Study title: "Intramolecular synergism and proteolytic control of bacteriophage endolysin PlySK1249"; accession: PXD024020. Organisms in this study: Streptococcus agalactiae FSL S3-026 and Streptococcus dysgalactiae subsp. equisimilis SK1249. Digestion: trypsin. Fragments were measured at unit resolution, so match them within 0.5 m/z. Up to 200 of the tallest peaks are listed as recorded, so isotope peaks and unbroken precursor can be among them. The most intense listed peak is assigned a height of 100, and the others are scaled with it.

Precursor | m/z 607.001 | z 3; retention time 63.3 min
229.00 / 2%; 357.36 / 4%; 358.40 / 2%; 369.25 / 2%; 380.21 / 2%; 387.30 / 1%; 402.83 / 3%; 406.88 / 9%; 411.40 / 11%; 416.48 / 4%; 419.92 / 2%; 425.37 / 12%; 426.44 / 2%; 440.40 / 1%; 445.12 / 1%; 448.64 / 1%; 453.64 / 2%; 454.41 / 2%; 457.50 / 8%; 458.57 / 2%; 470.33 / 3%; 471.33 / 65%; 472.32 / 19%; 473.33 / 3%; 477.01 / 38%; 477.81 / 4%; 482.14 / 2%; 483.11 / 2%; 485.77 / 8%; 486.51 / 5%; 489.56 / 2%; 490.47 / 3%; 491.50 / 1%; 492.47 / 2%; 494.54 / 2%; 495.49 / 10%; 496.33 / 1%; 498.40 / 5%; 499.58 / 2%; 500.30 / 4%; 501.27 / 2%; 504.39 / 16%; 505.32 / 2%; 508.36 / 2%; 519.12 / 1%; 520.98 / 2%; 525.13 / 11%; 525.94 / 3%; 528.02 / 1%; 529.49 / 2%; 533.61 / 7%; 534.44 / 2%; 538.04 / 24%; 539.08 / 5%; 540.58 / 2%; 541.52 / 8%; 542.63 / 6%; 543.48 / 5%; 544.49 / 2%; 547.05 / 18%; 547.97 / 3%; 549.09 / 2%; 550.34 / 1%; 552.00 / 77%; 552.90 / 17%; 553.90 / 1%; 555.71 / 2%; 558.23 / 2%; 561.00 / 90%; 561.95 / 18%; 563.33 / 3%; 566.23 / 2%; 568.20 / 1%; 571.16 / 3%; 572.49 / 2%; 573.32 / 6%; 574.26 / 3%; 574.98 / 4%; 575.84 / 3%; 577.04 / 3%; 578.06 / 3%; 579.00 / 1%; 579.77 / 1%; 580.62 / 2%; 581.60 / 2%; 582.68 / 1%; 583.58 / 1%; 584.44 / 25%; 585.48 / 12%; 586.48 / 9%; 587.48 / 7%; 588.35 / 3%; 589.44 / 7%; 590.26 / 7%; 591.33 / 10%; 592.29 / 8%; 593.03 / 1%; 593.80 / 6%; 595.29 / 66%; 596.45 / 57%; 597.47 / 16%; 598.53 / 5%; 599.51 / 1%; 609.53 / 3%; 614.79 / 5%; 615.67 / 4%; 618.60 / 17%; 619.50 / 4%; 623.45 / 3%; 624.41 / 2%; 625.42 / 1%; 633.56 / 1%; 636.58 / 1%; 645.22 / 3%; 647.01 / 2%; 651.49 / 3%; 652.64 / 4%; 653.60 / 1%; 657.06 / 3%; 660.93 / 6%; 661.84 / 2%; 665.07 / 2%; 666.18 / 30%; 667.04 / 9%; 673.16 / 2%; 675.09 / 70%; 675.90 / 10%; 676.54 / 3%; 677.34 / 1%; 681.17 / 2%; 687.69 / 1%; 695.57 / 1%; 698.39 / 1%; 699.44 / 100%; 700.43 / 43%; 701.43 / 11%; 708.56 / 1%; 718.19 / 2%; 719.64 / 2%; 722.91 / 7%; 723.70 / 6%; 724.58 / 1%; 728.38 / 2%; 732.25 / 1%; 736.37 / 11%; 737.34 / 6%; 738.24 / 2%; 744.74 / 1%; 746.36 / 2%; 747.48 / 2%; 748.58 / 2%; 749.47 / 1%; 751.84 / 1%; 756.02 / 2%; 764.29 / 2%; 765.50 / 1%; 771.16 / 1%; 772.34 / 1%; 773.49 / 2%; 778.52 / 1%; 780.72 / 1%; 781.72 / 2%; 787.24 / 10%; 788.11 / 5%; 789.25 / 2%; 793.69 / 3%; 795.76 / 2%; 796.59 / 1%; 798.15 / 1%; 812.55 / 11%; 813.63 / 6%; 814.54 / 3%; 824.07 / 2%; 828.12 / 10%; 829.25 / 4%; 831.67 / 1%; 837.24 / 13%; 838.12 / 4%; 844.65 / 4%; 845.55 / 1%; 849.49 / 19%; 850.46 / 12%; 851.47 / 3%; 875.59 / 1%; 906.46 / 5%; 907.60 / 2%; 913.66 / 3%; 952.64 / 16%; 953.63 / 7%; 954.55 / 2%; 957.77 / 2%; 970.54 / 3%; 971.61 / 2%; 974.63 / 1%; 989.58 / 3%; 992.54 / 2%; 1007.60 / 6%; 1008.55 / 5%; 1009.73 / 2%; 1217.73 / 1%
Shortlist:
- LDKTDYLGTLDIPNLK (almost certain)
Explained intensity: 51%; Bonds covered: 9 of 15
Marked peaks: y6 at 699.44, b10(2+) at 561.00, b10-H2O(2+) at 552.00, b12(2+) at 675.09, y4 at 471.33, y6+i at 700.43, y9-H2O(2+) at 477.01, b12-H2O(2+) at 666.18, y5 at 584.44, b7 at 849.49, y4+i at 472.32, b11(2+) at 618.60, b9(2+) at 504.39, b15(2+) at 837.24, y5+i at 585.48, b7+i at 850.46, b7(2+) at 425.37, b6 at 736.37, y7 at 812.55, b15-H2O(2+) at 828.12, b9-H2O(2+) at 495.49, y7(2+) at 406.88, y8(2+) at 457.50, y7+i at 813.63, b6+i at 737.34, b5 at 573.32, b9 at 1007.60, b8 at 906.46, y9 at 970.54, y8 at 913.66, b5+i at 574.26, y9+i at 971.61, b8+i at 907.60